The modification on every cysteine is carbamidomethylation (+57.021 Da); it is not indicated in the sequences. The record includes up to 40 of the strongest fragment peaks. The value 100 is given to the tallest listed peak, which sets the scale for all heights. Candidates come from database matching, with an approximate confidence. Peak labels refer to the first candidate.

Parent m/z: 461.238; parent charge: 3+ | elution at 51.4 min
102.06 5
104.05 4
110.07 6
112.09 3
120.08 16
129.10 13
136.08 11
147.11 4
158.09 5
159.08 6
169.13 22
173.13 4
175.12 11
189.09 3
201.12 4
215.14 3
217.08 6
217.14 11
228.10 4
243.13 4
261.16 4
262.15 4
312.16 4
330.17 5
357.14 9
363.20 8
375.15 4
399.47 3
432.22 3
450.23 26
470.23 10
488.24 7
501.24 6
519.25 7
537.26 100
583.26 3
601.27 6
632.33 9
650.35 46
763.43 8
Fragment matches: 537.26 y5; 650.35 y6; 450.23 y4; 175.12 y1; 217.14 a2; 632.33 y6-H2O; 363.20 y3; 763.43 y7; 519.25 y5-H2O; 159.08 int(SA); 217.08 int(SE); 601.27 b6-H2O; 158.09 y1-NH3; 330.17 int(SEI); 102.06 immonium E; 104.05 immonium M; 201.12 int(LS); 173.13 int(LS-CO); 312.16 int(SEI-H2O); 262.15 y2; 375.15 int(SASE); 243.13 int(EI); 112.09 immonium R-NH3; 432.22 y4-H2O; 189.09 int(ST); 215.14 int(EI-CO)
Peptide: LMSASEILSSTSR
Confidence: 0.99
Mods: none | Elemental formula: C56H100N16O22S | Calculated monoisotopic mass: 1380.6919 Da | Explained intensity: 72% | Bonds covered: 7 of 12 | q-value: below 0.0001

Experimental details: The sample derives from Schistosoma mansoni. Experimental condition: material: esophageal fragment; time: adult, 45 days after mouse infection. Proteolysis: trypsin.